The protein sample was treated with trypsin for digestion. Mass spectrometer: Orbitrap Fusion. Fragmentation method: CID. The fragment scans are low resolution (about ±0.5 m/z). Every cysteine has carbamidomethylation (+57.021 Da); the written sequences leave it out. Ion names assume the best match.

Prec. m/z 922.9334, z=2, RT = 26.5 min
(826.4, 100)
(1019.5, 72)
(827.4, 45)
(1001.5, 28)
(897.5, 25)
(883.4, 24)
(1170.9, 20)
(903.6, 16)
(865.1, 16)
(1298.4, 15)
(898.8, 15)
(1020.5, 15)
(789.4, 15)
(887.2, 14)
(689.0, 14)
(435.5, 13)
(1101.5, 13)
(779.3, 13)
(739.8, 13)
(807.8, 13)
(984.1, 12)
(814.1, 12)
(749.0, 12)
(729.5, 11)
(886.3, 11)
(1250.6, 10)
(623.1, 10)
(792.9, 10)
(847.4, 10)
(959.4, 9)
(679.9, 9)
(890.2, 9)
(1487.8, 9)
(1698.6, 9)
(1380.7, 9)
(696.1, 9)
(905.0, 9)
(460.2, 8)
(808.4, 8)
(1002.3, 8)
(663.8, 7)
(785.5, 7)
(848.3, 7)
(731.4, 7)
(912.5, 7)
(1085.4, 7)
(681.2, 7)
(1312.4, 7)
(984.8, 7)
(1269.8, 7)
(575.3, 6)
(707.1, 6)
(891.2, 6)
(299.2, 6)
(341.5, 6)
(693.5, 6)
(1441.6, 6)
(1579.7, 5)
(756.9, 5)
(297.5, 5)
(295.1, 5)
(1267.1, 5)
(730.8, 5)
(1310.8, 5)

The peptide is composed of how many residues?
16 residues in total.

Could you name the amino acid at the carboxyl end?
Lysine (K).

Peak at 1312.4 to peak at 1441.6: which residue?
The gap equals 129.2 and corresponds to glutamate (E), which has a residue mass of 129.0.

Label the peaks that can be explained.
729.5 [y6], 808.4 [y7-H2O], 814.1 [y14++], 826.4 [y7], 827.4 [y7 isotope], 897.5 [y8], 1001.5 [b9-H2O], 1019.5 [b9], 1020.5 [b9 isotope], 1250.6 [y11-H2O], 1312.4 [b12], 1380.7 [y12-NH3], 1441.6 [b13], 1698.6 [b15]

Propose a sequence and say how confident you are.
SMDNEENKAPPVEEQK
Estimated confidence: 0.99
Other candidates: none

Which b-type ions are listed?
b9, b12, b13 and b15.

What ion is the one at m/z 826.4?
The signal at m/z 826.4 corresponds to y7, namely the last 7 residues (PPVEEQK), charge 1+.